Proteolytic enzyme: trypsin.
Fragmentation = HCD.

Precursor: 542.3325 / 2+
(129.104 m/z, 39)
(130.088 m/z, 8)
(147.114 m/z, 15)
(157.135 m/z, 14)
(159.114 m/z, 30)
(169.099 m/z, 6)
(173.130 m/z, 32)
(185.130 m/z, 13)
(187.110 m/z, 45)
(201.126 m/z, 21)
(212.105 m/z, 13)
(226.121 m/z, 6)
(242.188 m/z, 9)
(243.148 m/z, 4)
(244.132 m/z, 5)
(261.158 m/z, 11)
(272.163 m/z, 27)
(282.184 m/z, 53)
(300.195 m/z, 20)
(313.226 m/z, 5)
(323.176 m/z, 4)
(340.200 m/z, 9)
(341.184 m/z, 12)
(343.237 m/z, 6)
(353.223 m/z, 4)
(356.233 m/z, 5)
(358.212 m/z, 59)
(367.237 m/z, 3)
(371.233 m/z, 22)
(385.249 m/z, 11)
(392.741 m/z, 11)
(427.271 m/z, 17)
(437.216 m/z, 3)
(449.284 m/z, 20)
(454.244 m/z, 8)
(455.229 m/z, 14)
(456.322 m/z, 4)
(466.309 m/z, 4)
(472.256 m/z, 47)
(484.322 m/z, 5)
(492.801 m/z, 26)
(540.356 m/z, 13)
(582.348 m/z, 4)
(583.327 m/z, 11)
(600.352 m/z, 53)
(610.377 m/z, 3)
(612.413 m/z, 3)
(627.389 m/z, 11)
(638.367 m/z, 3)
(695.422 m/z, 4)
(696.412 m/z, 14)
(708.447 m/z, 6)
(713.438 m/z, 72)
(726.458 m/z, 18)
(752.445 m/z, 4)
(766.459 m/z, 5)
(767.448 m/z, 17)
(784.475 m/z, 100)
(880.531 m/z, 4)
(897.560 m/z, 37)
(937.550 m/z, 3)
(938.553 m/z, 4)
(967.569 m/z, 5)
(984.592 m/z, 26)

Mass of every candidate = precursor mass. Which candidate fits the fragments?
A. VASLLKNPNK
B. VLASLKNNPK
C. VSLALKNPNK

Chosen: C (VSLALKNPNK).

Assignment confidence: 0.99
Fragment ions:
- 129.104: y1-H2O
- 130.088: y1-NH3
- 147.114: y1
- 157.135: int LA-CO
- 159.114: a2
- 169.099: b2-H2O
- 173.130: int SL-CO
- 185.130: int LA
- 187.110: b2
- 201.126: int SL
- 212.105: int NP
- 242.188: int LK
- 243.148: y2-H2O
- 244.132: y2-NH3
- 261.158: y2
- 272.163: int SLA
- 282.184: b3-H2O
- 300.195: b3
- 313.226: int ALK
- 340.200: y3-H2O
- 341.184: y3-NH3
- 343.237: a4
- 353.223: b4-H2O
- 356.233: int LKN
- 358.212: y3
- 371.233: b4
- 385.249: int SLAL
- 392.741: y7++
- 427.271: int ALKN
- 449.284: y8++
- 454.244: y4-H2O
- 455.229: y4-NH3
- 456.322: a5
- 466.309: b5-H2O
- 472.256: y4
- 484.322: b5
- 492.801: y9++
- 583.327: y5-NH3
- 600.352: y5
- 612.413: b6
- 696.412: y6-NH3
- 708.447: b7-H2O
- 713.438: y6
- 726.458: b7
- 767.448: y7-NH3
- 784.475: y7
- 880.531: y8-NH3
- 897.560: y8
- 937.550: b9
- 967.569: y9-NH3
- 984.592: y9